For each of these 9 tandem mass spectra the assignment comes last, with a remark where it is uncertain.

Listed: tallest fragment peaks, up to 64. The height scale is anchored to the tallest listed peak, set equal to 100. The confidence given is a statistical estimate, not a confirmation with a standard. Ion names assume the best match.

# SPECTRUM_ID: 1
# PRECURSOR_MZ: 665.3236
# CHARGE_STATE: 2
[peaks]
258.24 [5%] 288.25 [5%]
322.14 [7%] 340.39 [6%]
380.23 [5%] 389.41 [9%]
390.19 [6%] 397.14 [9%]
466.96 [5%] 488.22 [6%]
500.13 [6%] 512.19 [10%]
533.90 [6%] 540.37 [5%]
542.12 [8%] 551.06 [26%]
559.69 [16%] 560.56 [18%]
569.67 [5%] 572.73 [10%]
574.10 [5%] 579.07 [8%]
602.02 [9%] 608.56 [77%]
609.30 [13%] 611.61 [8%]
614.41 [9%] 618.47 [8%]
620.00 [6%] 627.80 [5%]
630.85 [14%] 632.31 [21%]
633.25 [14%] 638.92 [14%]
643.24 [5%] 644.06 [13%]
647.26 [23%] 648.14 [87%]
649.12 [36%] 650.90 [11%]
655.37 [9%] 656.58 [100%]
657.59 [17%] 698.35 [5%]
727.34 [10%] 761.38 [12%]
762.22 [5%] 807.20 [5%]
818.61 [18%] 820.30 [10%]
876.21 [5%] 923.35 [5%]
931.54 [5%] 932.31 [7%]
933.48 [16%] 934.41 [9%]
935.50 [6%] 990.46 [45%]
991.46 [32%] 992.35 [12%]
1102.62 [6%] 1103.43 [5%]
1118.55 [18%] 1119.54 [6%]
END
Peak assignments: y2 = 288.25 | b3-H2O = 322.14 | b4-NH3 = 380.23 | b4 = 397.14 | y4 = 488.22 | b5 = 512.19 | y11^2+ = 559.69 | y12^2+ = 608.56 | y6-H2O = 614.41 | y6 = 632.31 | p-H2O^2+ = 656.58 | b7 = 698.35 | a8 = 727.34 | y7 = 761.38 | y7 isotope = 762.22 | b10-H2O = 923.35 | y9 = 933.48 | y9 isotope = 934.41 | y10 = 990.46 | y10 isotope = 991.46 | y11 = 1118.55 | y11 isotope = 1119.54
Top hit: NPQGN[Deamidated]GEGSVTLR (0.99)

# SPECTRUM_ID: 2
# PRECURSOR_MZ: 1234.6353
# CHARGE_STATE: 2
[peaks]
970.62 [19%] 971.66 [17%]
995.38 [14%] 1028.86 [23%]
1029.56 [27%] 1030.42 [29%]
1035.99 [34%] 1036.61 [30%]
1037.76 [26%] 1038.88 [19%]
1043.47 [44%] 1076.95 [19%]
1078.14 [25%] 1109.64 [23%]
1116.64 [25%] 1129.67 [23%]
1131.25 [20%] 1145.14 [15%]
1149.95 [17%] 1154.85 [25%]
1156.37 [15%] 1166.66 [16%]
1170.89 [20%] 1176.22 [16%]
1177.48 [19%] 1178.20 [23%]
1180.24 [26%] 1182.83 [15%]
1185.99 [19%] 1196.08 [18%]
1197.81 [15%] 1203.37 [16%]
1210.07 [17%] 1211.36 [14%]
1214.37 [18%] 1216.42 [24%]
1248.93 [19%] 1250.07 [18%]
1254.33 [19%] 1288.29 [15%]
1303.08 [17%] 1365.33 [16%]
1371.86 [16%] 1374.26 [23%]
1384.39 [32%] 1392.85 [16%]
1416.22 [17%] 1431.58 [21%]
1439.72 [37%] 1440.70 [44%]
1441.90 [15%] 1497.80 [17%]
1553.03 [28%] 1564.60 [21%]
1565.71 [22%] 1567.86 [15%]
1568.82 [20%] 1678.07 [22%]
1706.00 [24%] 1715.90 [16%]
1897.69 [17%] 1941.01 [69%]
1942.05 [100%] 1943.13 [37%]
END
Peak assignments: nothing assigned
Top hit: unidentified

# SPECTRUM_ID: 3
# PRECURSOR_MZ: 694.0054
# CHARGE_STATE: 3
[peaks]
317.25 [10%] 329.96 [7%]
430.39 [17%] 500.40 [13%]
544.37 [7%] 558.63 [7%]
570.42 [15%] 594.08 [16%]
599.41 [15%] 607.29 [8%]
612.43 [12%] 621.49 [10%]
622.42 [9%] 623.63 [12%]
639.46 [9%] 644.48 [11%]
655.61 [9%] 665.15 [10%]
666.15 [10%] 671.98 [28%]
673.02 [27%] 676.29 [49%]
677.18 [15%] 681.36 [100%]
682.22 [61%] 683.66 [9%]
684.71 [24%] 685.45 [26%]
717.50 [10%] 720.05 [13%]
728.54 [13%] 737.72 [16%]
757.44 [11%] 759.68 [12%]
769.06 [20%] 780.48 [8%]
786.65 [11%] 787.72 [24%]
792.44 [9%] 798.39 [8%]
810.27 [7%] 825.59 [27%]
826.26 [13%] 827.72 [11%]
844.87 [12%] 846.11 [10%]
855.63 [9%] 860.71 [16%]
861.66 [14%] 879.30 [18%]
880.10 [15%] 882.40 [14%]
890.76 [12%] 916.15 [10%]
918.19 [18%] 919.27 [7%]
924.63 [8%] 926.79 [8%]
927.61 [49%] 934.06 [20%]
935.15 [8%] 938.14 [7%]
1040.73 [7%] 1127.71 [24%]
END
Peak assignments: y3 = 317.25 | y4 = 430.39 | y11^2+ = 644.48 | y12^2+ = 737.72 | b12^2+ = 769.06 | b6 = 792.44 | b13^2+ = 825.59 | y14^2+ = 860.71 | b14^2+ = 882.40 | y15^2+ = 934.06
Top hit: DPFFVWHYADEEIIAAR isolated at M+1 (0.99)

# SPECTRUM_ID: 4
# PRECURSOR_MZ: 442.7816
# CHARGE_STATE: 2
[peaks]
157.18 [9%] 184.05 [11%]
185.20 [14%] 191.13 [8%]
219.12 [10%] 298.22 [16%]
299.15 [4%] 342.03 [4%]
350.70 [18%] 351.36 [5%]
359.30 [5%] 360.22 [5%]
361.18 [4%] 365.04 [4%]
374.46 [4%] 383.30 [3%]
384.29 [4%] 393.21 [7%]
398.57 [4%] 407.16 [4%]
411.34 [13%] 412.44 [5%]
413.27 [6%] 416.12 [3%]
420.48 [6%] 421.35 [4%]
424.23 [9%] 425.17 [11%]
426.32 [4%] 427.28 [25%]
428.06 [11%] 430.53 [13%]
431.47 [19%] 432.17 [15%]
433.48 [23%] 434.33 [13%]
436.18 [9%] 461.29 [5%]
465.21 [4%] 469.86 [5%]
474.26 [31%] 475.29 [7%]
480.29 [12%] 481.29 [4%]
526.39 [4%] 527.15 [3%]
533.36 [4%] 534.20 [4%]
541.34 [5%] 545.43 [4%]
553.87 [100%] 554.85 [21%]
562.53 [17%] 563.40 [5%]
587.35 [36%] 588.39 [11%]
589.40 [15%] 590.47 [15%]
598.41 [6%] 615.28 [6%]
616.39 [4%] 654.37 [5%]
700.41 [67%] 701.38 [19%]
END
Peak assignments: y1-H2O = 157.18 | b3 = 298.22 | b4 = 411.34 | b4 isotope = 412.44 | y4 = 474.26 | y4 isotope = 475.29 | y5 = 587.35 | y5 isotope = 588.39
Top hit: VVVLLQ[Deamidated]GR (0.30); ALILTPTR (0.25)

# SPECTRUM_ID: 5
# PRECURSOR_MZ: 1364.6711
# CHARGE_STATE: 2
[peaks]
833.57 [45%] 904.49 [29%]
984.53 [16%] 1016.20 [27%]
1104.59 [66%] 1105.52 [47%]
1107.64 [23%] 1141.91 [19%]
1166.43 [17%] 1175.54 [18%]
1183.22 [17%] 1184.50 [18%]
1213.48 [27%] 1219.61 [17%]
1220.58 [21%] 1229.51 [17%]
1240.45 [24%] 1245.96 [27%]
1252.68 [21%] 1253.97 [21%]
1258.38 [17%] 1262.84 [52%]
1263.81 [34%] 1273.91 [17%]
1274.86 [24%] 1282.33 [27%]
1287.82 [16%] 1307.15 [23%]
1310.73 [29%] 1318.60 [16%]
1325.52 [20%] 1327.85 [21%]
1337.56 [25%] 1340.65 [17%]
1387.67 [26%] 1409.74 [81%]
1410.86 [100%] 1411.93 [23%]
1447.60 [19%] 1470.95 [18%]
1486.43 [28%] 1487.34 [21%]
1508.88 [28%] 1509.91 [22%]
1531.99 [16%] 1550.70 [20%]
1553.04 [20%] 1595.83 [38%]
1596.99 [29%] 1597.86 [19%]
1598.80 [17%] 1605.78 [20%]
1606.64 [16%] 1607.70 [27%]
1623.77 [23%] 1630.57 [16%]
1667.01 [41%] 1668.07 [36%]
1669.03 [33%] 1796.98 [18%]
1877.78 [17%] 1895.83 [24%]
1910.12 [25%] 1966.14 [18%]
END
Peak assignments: y8 = 833.57 | y9 = 904.49 | y11 = 1104.59 | y11 isotope = 1105.52 | y12 = 1175.54 | b12 = 1219.61 | y13 = 1262.84 | y13 isotope = 1263.81 | b13 = 1318.60 | y14 = 1409.74 | b14-H2O = 1447.60 | y15 = 1508.88 | y15 isotope = 1509.91 | y16 = 1595.83 | y16 isotope = 1596.99 | b16-H2O = 1605.78 | b16-H2O isotope = 1606.64 | b16 = 1623.77 | y17 = 1667.01 | y17 isotope = 1668.07 | b19-NH3 = 1877.78 | y19 = 1910.12
Top hit: VSSSAEEQNEASVFSASLASLQTAVSK isolated at M+1 (0.90)

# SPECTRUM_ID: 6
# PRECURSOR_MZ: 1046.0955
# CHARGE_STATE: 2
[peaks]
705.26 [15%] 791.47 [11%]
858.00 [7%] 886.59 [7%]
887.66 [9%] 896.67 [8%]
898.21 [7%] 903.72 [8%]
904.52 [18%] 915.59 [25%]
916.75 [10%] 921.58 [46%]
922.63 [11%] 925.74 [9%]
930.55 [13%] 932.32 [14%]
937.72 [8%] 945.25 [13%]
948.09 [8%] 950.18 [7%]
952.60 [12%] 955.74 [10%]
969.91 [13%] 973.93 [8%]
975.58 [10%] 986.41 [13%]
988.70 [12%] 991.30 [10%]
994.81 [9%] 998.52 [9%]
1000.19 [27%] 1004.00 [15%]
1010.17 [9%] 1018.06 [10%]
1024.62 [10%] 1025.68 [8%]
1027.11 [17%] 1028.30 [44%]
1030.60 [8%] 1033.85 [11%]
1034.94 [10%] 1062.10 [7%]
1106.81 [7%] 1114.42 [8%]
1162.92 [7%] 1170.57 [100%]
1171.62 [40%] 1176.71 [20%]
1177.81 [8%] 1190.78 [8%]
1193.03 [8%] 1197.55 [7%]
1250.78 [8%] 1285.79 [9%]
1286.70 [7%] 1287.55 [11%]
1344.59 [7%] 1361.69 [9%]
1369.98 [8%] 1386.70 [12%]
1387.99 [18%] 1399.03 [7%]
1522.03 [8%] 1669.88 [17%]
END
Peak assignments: y6 = 705.26 | b9-NH3 = 904.52 | y8 = 915.59 | y8 isotope = 916.75 | b9 = 921.58 | b9 isotope = 922.63 | y9 = 986.41 | y11 = 1170.57 | y11 isotope = 1171.62 | b12 = 1176.71 | b12 isotope = 1177.81 | b14 = 1386.70 | b17 = 1669.88
Top hit: LIVLNGPLTPSAPLPSVFQQ (0.80)

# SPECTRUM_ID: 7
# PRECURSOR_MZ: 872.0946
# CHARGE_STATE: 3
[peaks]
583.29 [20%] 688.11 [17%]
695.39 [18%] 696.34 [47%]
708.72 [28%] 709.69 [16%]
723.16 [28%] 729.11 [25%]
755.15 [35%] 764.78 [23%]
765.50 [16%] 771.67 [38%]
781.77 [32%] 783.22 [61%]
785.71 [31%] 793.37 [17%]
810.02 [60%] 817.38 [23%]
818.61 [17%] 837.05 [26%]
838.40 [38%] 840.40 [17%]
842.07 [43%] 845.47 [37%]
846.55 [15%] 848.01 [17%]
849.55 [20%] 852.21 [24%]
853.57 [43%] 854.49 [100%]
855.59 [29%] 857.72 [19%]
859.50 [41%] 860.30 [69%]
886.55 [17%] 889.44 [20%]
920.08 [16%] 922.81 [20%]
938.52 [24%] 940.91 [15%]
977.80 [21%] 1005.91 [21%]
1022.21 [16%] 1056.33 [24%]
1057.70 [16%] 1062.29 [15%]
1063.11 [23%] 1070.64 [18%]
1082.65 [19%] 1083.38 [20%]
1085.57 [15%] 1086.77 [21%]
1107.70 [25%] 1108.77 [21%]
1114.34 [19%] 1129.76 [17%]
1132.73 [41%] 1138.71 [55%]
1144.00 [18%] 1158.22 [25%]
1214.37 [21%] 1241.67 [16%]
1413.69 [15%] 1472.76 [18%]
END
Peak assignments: b14^2+ or y5 = 708.72 | b16^2+ = 838.40 | b8 = 845.47 | b8 isotope = 846.55 | y7 = 938.52 | y18^2+ = 1070.64 | y8 = 1085.57 | y19^2+ = 1114.34 | b21-H2O^2+ = 1129.76 | b21^2+ = 1138.71
Top hit: DLASSEELSGQLGQLFTEEQIYR isolated at M+1 (0.85)

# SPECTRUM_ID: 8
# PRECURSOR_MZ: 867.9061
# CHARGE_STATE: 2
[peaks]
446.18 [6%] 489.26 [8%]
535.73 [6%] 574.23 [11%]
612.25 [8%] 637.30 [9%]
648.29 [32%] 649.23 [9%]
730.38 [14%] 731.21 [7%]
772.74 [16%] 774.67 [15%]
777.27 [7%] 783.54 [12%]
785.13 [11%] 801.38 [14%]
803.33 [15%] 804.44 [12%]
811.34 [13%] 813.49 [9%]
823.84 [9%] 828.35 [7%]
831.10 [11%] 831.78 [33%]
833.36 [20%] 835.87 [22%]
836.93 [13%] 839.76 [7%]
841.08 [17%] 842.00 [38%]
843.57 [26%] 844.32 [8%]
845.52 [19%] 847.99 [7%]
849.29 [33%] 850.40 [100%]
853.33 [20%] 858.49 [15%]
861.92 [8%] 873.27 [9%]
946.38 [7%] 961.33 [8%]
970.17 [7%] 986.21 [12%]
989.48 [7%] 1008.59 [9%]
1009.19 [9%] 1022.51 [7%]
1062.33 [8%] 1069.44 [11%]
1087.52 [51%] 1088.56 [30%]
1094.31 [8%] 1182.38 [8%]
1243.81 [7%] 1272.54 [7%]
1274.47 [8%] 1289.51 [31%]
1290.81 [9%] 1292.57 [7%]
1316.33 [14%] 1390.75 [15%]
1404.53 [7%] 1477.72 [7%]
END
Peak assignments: y5 = 574.23 | b7 = 648.29 | b7 isotope = 649.23 | y7 = 774.67 | b10 = 961.33 | b11 = 1062.33 | y10 = 1087.52 | y10 isotope = 1088.56 | y12 or b13 = 1289.51 | y13 = 1390.75 | b14 = 1404.53
Top hit: ATGDTSDPSETVQN[Deamidated]ALK (0.50); ATGDTSDPSETVQ[Deamidated]NALK (0.45)

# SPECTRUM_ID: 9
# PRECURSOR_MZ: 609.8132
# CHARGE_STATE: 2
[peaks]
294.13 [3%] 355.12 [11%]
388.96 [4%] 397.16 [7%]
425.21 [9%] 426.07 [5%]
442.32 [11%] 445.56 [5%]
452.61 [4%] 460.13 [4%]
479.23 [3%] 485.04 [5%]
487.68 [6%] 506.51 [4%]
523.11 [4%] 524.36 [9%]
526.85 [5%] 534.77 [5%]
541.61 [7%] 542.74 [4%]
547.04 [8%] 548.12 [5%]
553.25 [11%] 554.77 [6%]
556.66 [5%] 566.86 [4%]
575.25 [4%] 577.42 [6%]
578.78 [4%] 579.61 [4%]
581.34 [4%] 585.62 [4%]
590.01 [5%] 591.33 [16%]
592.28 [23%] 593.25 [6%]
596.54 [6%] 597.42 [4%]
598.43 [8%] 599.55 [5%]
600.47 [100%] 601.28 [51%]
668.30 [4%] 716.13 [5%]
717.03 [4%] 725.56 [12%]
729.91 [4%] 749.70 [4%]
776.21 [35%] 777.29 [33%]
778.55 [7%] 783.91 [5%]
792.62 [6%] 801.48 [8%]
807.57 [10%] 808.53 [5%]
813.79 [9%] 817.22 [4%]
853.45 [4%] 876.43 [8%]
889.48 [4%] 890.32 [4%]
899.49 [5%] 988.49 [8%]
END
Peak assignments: nothing assigned
Top hit: none found

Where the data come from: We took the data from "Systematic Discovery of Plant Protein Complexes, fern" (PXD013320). Organism of origin: Ceratopteris richardii. Conditions of this sample: run type: fraction series; material: frond extract; extract: native extract, size exclusion chromatography. The enzyme used for digestion was trypsin. Mass spectrometer used: Orbitrap Fusion. Fragment tolerance: 0.5 m/z.